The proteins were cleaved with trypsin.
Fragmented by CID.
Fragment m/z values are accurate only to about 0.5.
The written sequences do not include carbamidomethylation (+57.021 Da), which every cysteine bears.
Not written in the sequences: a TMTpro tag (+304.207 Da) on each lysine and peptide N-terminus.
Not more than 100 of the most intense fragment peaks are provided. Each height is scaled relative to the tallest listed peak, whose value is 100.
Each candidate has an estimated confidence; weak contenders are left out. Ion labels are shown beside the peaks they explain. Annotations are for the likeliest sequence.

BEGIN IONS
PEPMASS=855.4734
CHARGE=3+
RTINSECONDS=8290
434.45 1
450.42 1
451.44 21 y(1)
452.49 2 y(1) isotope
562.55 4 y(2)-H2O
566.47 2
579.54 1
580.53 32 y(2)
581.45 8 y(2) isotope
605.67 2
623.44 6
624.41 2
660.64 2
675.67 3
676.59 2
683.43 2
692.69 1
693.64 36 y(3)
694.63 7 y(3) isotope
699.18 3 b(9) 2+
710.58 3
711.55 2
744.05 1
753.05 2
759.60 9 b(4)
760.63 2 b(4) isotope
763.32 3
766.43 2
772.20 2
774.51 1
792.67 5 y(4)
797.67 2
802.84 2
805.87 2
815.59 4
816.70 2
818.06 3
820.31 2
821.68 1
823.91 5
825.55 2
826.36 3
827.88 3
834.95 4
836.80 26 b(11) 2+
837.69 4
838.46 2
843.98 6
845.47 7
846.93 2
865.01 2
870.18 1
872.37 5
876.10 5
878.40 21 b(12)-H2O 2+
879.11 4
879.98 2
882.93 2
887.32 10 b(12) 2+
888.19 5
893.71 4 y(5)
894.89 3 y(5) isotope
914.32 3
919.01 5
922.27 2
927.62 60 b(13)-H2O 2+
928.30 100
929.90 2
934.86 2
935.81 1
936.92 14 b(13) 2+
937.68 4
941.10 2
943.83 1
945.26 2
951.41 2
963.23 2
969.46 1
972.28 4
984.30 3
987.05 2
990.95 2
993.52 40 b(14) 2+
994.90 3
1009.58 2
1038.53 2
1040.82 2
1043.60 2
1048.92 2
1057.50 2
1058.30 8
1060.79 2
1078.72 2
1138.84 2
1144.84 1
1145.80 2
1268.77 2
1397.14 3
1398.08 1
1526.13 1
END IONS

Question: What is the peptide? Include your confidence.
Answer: ELLVSYEEEQFTVLEK, 99%

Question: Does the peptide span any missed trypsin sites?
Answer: None present.

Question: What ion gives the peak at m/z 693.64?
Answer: m/z 693.64 is labelled y(3), which refers to the last 3 residues (LEK), charge 1+.

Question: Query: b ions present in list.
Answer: b4, b9, b11, b12, b13 and b14.